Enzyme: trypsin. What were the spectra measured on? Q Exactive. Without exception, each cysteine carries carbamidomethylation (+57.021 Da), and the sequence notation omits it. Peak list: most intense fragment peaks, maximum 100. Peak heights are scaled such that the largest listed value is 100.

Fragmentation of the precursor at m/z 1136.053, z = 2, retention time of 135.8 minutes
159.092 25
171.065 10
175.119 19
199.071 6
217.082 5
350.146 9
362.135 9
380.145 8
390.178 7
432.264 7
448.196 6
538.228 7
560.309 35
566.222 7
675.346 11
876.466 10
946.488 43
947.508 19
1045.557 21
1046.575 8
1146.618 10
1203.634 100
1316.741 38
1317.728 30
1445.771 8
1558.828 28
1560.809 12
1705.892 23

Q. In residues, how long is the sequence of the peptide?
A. It contains 20 residues.

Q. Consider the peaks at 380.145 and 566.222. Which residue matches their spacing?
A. The residue matching the gap of 186.077 is tryptophan (W), residue mass 186.079.

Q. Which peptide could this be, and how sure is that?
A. ESYWFNQIGTVATVDQSGIR
Chance of being right: 0.99

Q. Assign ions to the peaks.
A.
175.12: y1
432.26: y4
560.31: y5
675.35: y6
946.49: y9
1045.56: y10
1146.62: y11
1203.63: y12
1316.74: y13
1558.83: y15
1705.89: y16
217.08: b2
380.15: b3
566.22: b4
199.07: b2-H2O
362.14: b3-H2O
538.23: a4
390.18: internal FNQ
448.20: internal WFN
159.09: immonium W

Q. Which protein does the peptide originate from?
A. Subunit IV of photosystem I (psaE, A0A8F0WFC9, Thalassiosira pseudonana), residues 14 to 33.